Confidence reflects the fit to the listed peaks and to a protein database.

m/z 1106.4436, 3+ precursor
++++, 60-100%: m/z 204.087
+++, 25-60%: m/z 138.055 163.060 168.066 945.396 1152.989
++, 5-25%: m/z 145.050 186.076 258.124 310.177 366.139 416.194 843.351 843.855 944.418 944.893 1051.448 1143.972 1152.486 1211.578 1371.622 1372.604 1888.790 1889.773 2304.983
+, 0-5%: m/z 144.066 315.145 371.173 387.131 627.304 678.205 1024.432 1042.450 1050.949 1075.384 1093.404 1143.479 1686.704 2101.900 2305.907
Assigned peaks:
ion	m/z
y2+	310.177
y5+	627.304
y6++	371.173
y14++	843.351
b2+	258.124
b3+	315.145
b4+	416.194
b9+	1093.404
b9-H2O+	1075.384
oxonium HexNAc fragment	138.055
oxonium HexNAc fragment	144.066
oxonium HexNAc-2H2O	168.066
oxonium HexNAc-H2O	186.076
oxonium HexNAc	204.087
oxonium HexHexNAc	366.139
Y0++	1050.949
Y1++	1152.486
int(PC(cam)E)	387.131
int(PC(cam)EMC(cam))	678.205
y14++ iso1	843.855
Y0++ iso1	1051.448
Y1++ iso1	1152.989
Peptide candidates:
#1 AWGTPC(cam)EMC(cam)PAVN(HexNAc2Hex5)TSEYK (prob. 90%)
Mods: carbamidomethylation on C6, carbamidomethylation on C9 and an N-glycan of composition HexNAc2Hex5 on N13 | Molecular formula: C135H209N25O65S3 | Theoretical neutral mass: 3316.2979 Da | Mass error: +3.3 ppm | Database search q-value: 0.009 | Taxon: Homo sapiens

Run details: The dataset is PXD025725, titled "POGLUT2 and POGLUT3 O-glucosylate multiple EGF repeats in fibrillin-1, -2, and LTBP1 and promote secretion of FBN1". The sample was taken from Homo sapiens. Conditions of this sample: strain: HEK293T; material: recombinant protein purified from conditioned medium; genotype: wild type; protein: FBN1 C-terminal fragment. Cleaved with trypsin. MS/MS on Q Exactive, fragmentation by HCD.